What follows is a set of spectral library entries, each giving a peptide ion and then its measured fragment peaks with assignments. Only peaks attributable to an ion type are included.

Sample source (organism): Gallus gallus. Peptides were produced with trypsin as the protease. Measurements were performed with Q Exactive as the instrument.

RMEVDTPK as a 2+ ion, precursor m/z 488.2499
102.056[47] imm. E
147.113[78] y1
244.165[79] y2
345.213[17] y3
417.193[13] b3
614.259[11] b5-NH3
631.287[100] b5
704.338[18] a6
714.322[15] b6-H2O
732.334[49] b6
Assignment confidence: 99%